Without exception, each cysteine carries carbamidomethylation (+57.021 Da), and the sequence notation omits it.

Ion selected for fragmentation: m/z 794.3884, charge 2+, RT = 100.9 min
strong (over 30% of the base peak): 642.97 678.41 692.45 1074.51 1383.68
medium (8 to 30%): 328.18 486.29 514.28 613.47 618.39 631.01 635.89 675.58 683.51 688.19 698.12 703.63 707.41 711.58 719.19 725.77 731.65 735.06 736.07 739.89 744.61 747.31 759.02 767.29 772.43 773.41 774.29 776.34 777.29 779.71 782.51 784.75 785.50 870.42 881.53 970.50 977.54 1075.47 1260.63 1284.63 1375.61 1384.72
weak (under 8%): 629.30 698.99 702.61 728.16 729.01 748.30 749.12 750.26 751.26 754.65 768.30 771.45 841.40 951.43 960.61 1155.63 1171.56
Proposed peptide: VIDWPTEEGKEVW (99%)
Modifications: none; Chemical formula: C74H106N16O23; Calculated mass: 1586.7617 Da; Precursor mass error: +0.4 ppm; Intensity explained: 52%; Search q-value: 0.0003; Taxon: Homo sapiens; Order taken from the database: V1-I2, T6-E7, G9-K10
Ion assignments: 618.39 y(5), 747.31 y(6), 977.54 y(8), 1074.51 y(9), 1260.63 y(10), 631.01 y(10)++, 1375.61 y(11), 328.18 b(3), 514.28 b(4), 841.40 b(7), 970.50 b(8), 1155.63 b(10), 1284.63 b(11), 642.97 b(11)++, 1383.68 b(12), 692.45 b(12)++, 486.29 a(4), 785.50 precursor-H2O++, 1075.47 y(9) isotope, 1384.72 b(12) isotope

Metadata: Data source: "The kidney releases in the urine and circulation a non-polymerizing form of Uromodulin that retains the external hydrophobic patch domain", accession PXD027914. The material is from Homo sapiens. Recorded for this sample: method: Orbitrap Fusion Lumos, chymotrypsin digest, CID. The protease here was chymotrypsin. For these spectra the fragmentation method was CID. Expect fragment mass errors of up to 0.5 m/z.